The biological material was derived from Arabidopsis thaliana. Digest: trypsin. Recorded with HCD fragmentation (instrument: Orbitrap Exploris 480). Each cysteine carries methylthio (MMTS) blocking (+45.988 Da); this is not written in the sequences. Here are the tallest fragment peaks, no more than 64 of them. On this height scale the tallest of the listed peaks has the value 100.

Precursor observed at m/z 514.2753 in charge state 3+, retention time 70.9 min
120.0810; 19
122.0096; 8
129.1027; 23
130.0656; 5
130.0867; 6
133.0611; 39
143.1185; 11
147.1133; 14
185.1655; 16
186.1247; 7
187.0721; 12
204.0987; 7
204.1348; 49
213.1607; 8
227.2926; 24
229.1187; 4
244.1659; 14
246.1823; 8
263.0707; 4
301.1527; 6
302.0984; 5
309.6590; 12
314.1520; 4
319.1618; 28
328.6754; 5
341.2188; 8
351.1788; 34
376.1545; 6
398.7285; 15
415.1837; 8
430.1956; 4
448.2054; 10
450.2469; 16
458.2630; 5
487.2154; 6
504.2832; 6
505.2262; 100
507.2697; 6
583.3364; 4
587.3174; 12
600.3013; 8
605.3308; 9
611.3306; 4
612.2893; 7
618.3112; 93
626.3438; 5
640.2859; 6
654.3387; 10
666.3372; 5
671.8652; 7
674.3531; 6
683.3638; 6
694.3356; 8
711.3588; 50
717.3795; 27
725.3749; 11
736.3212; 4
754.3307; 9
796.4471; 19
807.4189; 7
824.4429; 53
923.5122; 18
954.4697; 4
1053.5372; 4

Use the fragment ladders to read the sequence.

The precursor appears at m/z 514.2753 with charge 3+; its neutral mass is 1539.804 Da.

y series, reading in from the C-terminus, initial value water plus a proton (19.018):
y1 147.1133: +128.0955 = K
y2 204.1348: +57.0215 = G
y3 319.1618: +115.0270 = D
y4 448.2054: +129.0436 = E
y5 505.2262: +57.0208 = G
y6 618.3112: +113.0850 = L/I
y7 717.3795: +99.0683 = V
Whole peptide (MH+) minus the last y ion: 823.43 = an open gap

b ladder, starting at 1.007 for a proton, read from the N-terminus:
b ion 351.1788: +350.1715 = an open gap
b ion 450.2469: +99.0681 = V
b ion 507.2697: +57.0228 = G
b ion 654.3387: +147.0690 = F
b ion 711.3588: +57.0201 = G
b ion 824.4429: +113.0841 = L/I
b ion 923.5122: +99.0693 = V

What the steps support is <350.1715>VGFGLVLGEDGK; they leave the rest open. I and L are not distinguished.

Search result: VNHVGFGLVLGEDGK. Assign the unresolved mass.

350.1715 = VNH (calculated 350.170)
Peptide mass: 1539.805 Da (calculated).

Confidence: secure
Fragment annotation: y1 +K = 147.1133; y2 +G = 204.1348; y3 +D = 319.1618; y4 +E = 448.2054; y5 +G = 505.2262; y6 +L = 618.3112; y6++ = 309.6590; y7 +V = 717.3795; b3 +VNH = 351.1788; b4 +V = 450.2469; b5 +G = 507.2697; b6 +F = 654.3387; b7 +G = 711.3588; b8 +L = 824.4429; b9 +V = 923.5122; y1-H2O = 129.1027; y1-NH3 = 130.0867; y3-H2O = 301.1527; y4-H2O = 430.1956; y5-H2O = 487.2154; y6-H2O = 600.3013; y12-NH3++ = 587.3174; b7-NH3 = 694.3356; b8-NH3 = 807.4189; a2 = 186.1247; a6 = 626.3438; a7 = 683.3638; a8 = 796.4471; LV-CO internal = 185.1655; GE internal = 187.0721; LV internal = 213.1607; GED internal = 302.0984; LGED internal = 415.1837; F immonium = 120.0810